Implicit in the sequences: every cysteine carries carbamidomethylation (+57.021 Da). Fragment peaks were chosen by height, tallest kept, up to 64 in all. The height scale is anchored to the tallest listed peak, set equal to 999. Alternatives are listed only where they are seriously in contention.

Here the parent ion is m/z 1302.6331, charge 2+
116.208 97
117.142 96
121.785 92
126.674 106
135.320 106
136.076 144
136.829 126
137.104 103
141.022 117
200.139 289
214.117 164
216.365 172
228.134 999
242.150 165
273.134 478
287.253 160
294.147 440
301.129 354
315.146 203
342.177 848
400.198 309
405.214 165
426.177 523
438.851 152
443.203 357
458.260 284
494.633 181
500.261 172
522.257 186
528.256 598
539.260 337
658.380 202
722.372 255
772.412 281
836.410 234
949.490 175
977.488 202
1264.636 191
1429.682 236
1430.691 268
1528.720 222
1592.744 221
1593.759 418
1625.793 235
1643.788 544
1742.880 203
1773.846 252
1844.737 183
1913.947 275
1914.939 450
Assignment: NINWVGNTIYTTDYLNSLLDM(ox)K
Confidence in the match: strong
Modifications: oxidation on M21; Formula: C116H178N28O38S; Monoisotopic mass: 2603.2578 Da; Matched intensity: 55%; Backbone bonds with an ion: 10 of 21; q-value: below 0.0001
Interpreted peaks:
m/z 228.134: b2
m/z 342.177: b3
m/z 528.256: b4
m/z 1914.939: y17-CH4SO isotope
m/z 294.147: y2
m/z 1593.759: y13 isotope
m/z 400.198: int. NWV
m/z 200.139: a2
m/z 458.260: y4-CH4SO
m/z 772.412: y7-CH4SO
m/z 1913.947: y17-CH4SO
m/z 1430.691: y12 isotope
m/z 722.372: y6
m/z 1429.682: y12
m/z 836.410: y7
m/z 1592.744: y13
m/z 1742.880: y15-CH4SO
m/z 1264.636: y11-CH4SO
m/z 522.257: y4
m/z 949.490: y8
m/z 500.261: a4
m/z 136.076: immonium Y

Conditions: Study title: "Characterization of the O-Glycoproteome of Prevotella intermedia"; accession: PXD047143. Organism(s): Prevotella intermedia ATCC 25611 = DSM 20706. The protease used was trypsin. These spectra were measured on Orbitrap Fusion Lumos.